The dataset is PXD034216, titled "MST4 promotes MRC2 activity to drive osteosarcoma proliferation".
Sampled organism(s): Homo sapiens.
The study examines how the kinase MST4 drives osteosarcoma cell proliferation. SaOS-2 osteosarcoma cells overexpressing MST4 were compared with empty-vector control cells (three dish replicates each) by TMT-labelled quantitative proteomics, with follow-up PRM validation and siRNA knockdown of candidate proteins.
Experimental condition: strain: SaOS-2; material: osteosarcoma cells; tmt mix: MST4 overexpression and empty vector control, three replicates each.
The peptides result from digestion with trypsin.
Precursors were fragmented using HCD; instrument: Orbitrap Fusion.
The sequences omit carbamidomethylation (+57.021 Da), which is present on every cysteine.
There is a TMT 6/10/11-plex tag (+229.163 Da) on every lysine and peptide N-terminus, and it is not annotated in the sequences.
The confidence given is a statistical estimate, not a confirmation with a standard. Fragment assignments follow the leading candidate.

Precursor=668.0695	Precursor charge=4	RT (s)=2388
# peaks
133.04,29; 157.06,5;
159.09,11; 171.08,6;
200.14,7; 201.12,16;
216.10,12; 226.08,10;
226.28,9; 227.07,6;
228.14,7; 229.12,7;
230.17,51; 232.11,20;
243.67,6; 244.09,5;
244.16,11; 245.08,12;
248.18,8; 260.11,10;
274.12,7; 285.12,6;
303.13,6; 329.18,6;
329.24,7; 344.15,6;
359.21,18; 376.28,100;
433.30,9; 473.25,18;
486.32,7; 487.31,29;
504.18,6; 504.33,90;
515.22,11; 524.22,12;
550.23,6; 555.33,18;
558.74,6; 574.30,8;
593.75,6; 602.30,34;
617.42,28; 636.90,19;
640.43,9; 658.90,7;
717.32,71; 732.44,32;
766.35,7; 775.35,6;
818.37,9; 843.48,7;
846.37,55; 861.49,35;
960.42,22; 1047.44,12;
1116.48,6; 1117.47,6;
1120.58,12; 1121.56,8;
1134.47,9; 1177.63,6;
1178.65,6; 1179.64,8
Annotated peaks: y1 +K 376.28; y2 +Q 504.33; y3 +L 617.42; y4 +D 732.44; y5 +E 861.49; y7 +CV 1120.58; b1 +E 359.21; b2 +N 473.25; b3 +E 602.30; b4 +D 717.32; b5 +E 846.37; b7 +NS 1047.44; b8 +S 1134.47; y2-H2O 486.32; y2-NH3 487.31; y2-NH3++ 244.16; y5-H2O 843.48; a3 574.30; a5 818.37; int(NL-CO) 200.14; int(VE-CO) 201.12; int(TN) 216.10; int(NE-H2O) 226.08; int(ED-H2O) 227.07; int(NL) 228.14; int(VE) 229.12; int(CV-CO) 232.11; int(NE) 244.09; int(ED) 245.08; int(CV) 260.11; int(LC) 274.12; int(STN-H2O) 285.12; int(STN) 303.13; int(TNL) 329.18; Imm-C(cam) 133.04; intact tag 230.17
Best match: ENEDENSSSTNLCVEDLQK - firm, 99%
Calculated monoisotopic mass: 2668.2540 Da
Precursor error: -1.9 ppm
Explained intensity: 77%
Backbone bonds with an ion: 13 of 18
Source protein: Lymphoid-specific helicase (HELLS, Q9NRZ9)
Protein positions: 157-175
Taxon: Homo sapiens
Precursor neutral mass: 2668.249 Da